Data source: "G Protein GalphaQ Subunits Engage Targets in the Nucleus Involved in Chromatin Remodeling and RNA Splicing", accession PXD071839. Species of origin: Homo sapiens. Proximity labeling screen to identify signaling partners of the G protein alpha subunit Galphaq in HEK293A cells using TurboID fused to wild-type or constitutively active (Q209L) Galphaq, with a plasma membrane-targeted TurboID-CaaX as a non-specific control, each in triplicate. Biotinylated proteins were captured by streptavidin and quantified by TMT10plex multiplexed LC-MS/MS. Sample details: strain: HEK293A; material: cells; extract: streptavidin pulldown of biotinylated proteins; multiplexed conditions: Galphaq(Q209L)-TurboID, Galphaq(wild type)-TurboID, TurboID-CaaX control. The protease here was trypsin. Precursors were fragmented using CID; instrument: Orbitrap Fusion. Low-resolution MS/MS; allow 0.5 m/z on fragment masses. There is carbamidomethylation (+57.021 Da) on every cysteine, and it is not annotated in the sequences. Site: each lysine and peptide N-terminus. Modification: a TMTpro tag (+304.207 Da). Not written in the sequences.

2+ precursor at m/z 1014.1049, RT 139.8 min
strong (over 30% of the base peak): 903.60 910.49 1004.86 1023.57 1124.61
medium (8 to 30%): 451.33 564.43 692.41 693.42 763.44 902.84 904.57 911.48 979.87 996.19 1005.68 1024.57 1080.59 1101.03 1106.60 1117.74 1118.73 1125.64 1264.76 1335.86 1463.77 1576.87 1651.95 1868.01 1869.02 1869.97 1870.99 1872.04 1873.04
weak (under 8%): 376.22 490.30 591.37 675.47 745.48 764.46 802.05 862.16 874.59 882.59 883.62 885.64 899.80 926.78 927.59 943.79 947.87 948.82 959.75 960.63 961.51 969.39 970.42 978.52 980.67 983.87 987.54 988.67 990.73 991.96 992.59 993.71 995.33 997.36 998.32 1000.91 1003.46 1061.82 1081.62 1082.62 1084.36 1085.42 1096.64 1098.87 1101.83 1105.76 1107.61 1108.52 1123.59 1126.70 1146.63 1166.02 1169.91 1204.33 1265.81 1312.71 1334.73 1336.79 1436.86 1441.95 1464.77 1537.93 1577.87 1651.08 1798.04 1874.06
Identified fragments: 451.33: y_1, 564.43: y_2, 693.42: y_3, 903.60: y_5, 1117.74: y_7, 1264.76: y_8, 1335.86: y_9, 1436.86: y_10, 1537.93: y_11, 1651.95: y_12, 376.22: b_1, 490.30: b_2, 591.37: b_3, 692.41: b_4, 763.44: b_5, 910.49: b_6, 1023.57: b_7, 1124.61: b_8, 1334.73: b_10, 1463.77: b_11, 1576.87: b_12, 885.64: y_5-H2O, 987.54: y_6-NH3, 745.48: b_5-H2O, 1106.60: b_8-H2O, 1096.64: a_8, 1004.86: precursor-H2O²⁺, 764.46: b_5 M+1, 904.57: y_5 M+1, 911.48: b_6 M+1, 1024.57: b_7 M+1, 1118.73: y_7 M+1, 1125.64: b_8 M+1, 1265.81: y_8 M+1, 1336.79: y_9 M+1, 1464.77: b_11 M+1, 1577.87: b_12 M+1
Peptide call: ANTTAFLTPLEIK
Est. probability: 99%
Other possibilities: none close
Precursor error: -0.4 ppm | Intensity explained: 64% | Protein's organism: Homo sapiens | Observed mass: 2026.195 Da | Residues the ladder does not order: P9-L10